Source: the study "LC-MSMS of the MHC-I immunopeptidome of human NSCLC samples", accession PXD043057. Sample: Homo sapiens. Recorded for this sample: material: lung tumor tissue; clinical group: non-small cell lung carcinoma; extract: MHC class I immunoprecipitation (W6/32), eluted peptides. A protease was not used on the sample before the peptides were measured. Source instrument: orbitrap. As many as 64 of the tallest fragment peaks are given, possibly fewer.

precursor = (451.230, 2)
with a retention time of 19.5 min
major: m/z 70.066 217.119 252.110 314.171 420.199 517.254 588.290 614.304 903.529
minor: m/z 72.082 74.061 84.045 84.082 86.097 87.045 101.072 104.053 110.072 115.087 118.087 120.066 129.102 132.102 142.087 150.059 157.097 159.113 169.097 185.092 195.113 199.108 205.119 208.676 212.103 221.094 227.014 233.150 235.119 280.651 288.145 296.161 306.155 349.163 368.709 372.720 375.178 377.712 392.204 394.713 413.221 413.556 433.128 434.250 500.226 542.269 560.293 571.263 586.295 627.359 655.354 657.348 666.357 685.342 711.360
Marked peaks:
mz,ion
120.07,y1+ +T
217.12,y2+ +P
314.17,y3+ +P
169.10,b2+ +AP
306.16,b3+ +H
420.20,b4+ +N
517.25,b5+ +P
588.29,b6+ +A
685.34,b7+ +P
199.11,y2-H2O+
296.16,y3-H2O+
288.15,b3-H2O+
500.23,b5-NH3+
571.26,b6-NH3+
392.20,a4+
560.29,a6+
657.35,a7+
195.11,int. PP
212.10,int. NP
235.12,int. PH
252.11,int. HN
349.16,int. PHN
614.30,int. PHNPAP
70.07,imm P
74.06,imm T
110.07,imm H
Peptide: APHNPAPPT
How sure: 0.99
Runners-up: none
Chemical formula: C40H60N12O12
Calculated mass: 900.4454 Da
Bonds covered: 7 of 8
Protein: Interferon-induced transmembrane protein 3 (IFITM3, Q01628)
Protein positions: 34-42
Precursor neutral mass: 900.445 Da